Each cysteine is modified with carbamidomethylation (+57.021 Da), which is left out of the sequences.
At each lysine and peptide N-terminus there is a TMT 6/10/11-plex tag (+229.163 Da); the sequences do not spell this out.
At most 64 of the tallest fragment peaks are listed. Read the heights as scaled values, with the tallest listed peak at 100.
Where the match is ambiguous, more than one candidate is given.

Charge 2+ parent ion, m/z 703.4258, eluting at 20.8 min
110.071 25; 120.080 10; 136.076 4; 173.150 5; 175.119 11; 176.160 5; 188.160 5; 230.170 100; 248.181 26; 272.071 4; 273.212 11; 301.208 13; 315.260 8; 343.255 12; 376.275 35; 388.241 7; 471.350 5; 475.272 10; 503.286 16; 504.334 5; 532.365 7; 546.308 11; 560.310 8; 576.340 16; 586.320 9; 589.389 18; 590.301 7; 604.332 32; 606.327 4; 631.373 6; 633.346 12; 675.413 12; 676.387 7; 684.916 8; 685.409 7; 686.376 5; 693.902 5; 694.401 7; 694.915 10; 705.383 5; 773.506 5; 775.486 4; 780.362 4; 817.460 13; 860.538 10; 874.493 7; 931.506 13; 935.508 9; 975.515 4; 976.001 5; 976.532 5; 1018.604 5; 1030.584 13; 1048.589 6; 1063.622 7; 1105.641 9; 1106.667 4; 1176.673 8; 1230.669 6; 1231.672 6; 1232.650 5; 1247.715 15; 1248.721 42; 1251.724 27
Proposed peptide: ASSASALGGVK
Assignment confidence: high, 99%
Mods: only the fixed ones | Mass error: +2.0 ppm | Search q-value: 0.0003 | Observed mass: 1404.837 Da | Peptide ends: one end was not made by the enzyme
Marked peaks:
230.170,intact tag
273.212,a1
301.208,b1
376.275,y1
388.241,b2
475.272,b3
532.365,y3
546.308,b4
589.389,y4
633.346,b5
686.376,b6-H2O
694.915,parent-NH3++
773.506,y6
817.460,b7
860.538,y7
874.493,b8
931.506,b9
1018.604,y9
1030.584,b10
1105.641,y10

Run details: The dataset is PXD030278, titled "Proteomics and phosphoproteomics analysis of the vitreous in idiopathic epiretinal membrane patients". Biological source: Homo sapiens. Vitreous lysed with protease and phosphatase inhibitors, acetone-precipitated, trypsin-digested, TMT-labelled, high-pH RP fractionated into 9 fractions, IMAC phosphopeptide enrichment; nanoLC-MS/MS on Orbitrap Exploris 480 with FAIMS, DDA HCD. Sample conditions: material: vitreous humor. For digestion, trypsin was used. Acquired on Orbitrap Exploris 480 with HCD.